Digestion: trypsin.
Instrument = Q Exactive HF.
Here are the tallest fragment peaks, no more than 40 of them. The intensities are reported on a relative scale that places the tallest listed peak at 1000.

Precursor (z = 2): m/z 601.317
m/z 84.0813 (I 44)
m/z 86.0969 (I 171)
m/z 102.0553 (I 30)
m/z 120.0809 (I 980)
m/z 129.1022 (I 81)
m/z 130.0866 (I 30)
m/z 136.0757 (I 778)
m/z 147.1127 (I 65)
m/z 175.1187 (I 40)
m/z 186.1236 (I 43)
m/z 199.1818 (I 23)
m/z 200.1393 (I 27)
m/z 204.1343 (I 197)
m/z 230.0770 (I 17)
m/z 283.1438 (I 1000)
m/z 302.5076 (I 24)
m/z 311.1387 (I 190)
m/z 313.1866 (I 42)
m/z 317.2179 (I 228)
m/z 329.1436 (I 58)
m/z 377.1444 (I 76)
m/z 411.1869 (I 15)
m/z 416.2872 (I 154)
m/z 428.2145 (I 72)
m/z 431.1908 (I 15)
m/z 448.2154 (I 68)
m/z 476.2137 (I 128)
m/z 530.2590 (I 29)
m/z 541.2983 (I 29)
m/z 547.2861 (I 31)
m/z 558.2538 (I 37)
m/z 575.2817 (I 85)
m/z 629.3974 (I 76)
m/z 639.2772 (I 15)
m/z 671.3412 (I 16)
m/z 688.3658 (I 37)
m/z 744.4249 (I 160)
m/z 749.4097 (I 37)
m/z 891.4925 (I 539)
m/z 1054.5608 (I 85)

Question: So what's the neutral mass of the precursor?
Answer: Multiplying (m/z − 1.00728) by 2 gives a neutral mass of 1200.619 Da.

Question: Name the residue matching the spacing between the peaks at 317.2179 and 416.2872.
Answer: gap=99.0693; residue=valine (V); residue mass=99.0684

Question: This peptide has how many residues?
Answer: The peptide has 10 residues.

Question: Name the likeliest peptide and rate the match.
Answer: FYFDNVVLGK 99%

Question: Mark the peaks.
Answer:
m/z 84.0813: imm(K-NH3)
m/z 86.0969: imm(L/I)
m/z 120.0809: imm(F)
m/z 129.1022: y1-H2O
m/z 130.0866: y1-NH3
m/z 136.0757: imm(Y)
m/z 147.1127: y1
m/z 186.1236: y2-H2O
m/z 204.1343: y2
m/z 230.0770: int. DN
m/z 283.1438: a2
m/z 311.1387: b2
m/z 313.1866: int. NVV
m/z 317.2179: y3
m/z 329.1436: int. DNV
m/z 377.1444: int. FDN
m/z 416.2872: y4
m/z 428.2145: int. DNVV
m/z 476.2137: int. FDNV
m/z 629.3974: y6
m/z 744.4249: y7
m/z 891.4925: y8
m/z 1054.5608: y9

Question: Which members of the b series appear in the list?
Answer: b2.

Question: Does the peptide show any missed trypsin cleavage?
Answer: Missed sites: 0.

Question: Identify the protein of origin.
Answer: calcium/calmodulin-dependent protein kinase (A0A7M7H8K7), residues 545 to 554; it is shared, with other genes numbering 24.

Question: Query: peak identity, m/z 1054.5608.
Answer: mz=1054.5608; ion=y9; description=the last 9 residues (YFDNVVLGK), charge 1+